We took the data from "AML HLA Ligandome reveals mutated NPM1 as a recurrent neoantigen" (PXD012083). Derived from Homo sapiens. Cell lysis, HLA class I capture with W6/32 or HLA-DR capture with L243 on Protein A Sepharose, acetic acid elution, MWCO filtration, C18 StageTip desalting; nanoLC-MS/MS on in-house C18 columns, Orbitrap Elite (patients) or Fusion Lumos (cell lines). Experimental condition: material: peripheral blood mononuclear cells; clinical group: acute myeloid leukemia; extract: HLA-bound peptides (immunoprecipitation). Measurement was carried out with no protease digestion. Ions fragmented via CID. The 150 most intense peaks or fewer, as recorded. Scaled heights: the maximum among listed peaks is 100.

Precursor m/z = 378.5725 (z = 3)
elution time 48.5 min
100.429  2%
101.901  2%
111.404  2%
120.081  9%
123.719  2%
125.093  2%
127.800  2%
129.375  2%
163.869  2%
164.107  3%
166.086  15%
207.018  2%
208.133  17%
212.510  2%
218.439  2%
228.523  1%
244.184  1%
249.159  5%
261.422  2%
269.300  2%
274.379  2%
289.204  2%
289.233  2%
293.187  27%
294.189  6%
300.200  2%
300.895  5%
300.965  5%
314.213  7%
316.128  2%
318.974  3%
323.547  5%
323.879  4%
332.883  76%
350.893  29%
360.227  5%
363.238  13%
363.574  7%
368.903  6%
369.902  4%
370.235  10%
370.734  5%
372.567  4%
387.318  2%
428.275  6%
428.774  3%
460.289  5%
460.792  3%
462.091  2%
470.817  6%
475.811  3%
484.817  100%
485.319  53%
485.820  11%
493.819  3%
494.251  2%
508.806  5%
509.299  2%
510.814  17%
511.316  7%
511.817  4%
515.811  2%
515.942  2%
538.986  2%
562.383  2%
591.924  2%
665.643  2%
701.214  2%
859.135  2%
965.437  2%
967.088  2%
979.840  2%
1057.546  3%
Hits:
- ITKRKEVIF, 99%
Mods: none
Calculated monoisotopic mass: 1132.6968 Da
Explained intensity: 44%
Backbone bonds with an ion: 4 of 8
Protein match: Myb/SANT-like DNA-binding domain-containing protein 4 (MSANTD4, Q8NCY6)
Peak labels:
immonium F	120.081
y_1	166.086
y_3-H2O	360.227
p-H2O+++	372.567
b_7++	428.275
b_7++ isotope	428.774
y_7++	460.289
y_7++ isotope	460.792
b_8-H2O++	475.811
b_8++	484.817
b_8++ isotope	485.319
b_8++ 2nd isotope	485.820
y_8++	510.814
y_8++ isotope	511.316
y_8++ 2nd isotope	511.817